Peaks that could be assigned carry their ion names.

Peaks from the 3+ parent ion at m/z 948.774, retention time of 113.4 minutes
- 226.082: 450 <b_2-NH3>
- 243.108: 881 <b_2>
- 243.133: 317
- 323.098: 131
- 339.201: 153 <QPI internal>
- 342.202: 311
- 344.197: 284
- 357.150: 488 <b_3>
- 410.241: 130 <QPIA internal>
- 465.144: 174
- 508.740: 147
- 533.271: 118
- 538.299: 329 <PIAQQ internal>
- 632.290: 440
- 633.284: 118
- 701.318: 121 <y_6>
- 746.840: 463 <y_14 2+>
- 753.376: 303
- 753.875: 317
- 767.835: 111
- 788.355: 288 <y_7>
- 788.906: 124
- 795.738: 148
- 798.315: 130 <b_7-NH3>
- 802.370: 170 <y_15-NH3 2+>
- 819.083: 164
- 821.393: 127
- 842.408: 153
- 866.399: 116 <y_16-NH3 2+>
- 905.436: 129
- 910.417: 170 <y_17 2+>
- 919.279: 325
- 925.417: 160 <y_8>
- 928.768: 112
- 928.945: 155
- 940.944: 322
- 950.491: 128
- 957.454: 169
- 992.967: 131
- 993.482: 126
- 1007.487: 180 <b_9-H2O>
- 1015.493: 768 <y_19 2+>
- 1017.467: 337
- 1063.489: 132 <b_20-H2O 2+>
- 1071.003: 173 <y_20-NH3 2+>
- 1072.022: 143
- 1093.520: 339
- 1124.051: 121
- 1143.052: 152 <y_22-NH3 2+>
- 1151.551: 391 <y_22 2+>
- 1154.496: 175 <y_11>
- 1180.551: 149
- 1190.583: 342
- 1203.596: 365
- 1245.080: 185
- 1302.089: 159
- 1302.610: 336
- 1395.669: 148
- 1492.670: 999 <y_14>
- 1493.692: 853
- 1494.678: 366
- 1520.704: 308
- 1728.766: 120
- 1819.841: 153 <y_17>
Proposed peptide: NQNWGSQPIAQQPLQGGDHSGNYGYK (90%)
PTMs: none
Elemental formula: C123H178N38O41
Matched intensity: 43%
Cleavages seen: 10 of 25
Protein match: Heterogeneous nuclear ribonucleoprotein Q (SYNCRIP, O60506)
Residues: 582-607
Observed mass: 2843.300 Da
Order not fixed by the main ion series: N1-Q2, G5-Q7, P8-I9, A10-Q12, P13-Q15, G16-D18, G21-K26

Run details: The material is from Homo sapiens. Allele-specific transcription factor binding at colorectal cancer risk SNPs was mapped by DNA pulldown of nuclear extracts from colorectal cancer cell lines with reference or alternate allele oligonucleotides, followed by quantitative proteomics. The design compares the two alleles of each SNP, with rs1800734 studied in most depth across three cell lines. Experimental condition: strain: LoVo. The experiment used HCD for fragmentation.